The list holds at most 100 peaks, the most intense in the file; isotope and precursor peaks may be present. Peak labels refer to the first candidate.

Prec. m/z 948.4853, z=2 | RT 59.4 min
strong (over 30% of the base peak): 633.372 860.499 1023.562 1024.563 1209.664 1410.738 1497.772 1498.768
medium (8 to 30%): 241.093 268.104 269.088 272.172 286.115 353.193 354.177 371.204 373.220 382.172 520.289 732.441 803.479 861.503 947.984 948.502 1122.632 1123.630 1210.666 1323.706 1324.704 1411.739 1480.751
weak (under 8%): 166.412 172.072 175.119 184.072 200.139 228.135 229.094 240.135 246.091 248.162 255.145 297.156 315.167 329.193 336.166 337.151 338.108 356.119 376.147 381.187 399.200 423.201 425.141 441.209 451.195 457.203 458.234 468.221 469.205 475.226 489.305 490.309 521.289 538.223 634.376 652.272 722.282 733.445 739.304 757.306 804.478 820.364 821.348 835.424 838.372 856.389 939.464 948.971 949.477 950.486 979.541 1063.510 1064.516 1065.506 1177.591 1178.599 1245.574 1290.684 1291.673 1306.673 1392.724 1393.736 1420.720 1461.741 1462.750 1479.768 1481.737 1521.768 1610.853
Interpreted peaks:
175.119	y1 +R
272.172	y2 +P
373.220	y3 +T
520.289	y4 +F
633.372	y5 +L
732.441	y6 +V
803.479	y7 +A
860.499	y8 +G
1023.562	y9 +Y
1122.632	y10 +V
1209.664	y11 +S
1323.706	y12 +N
1410.738	y13 +S
1497.772	y14 +S
1610.853	y15 +I
172.072	b2 +GN
229.094	b3 +G
286.115	b4 +G
399.200	b5 +I
255.145	y2-NH3
1306.673	y12-NH3
1392.724	y13-H2O
1479.768	y14-H2O
1480.751	y14-NH3
268.104	b4-H2O
269.088	b4-NH3
381.187	b5-H2O
382.172	b5-NH3
468.221	b6-H2O
469.205	b6-NH3
757.306	b9-NH3
371.204	a5
228.135	internal GGI
315.167	internal GGIS
376.147	internal SSNS
521.289	y4 isotope
634.376	y5 isotope
733.445	y6 isotope
804.478	y7 isotope
861.503	y8 isotope
1024.563	y9 isotope
1123.630	y10 isotope
1210.666	y11 isotope
1324.704	y12 isotope
1393.736	y13-H2O isotope
1411.739	y13 isotope
1498.768	y14 isotope
Candidate: GNGGISSNSVYGAVLFTPR [0.98]
Molecular formula: C83H130N24O27 | Theoretical neutral mass: 1894.9537 Da | Mass error: +1.2 ppm | Intensity explained: 78% | Observed mass: 1894.956 Da | Order not fixed by the main ion series: G1-N2

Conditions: The sample originates from Maribacter sp. MAR_2009_72. The sample was digested using trypsin. The spectra come from Q Exactive HF, and fragmentation was by HCD.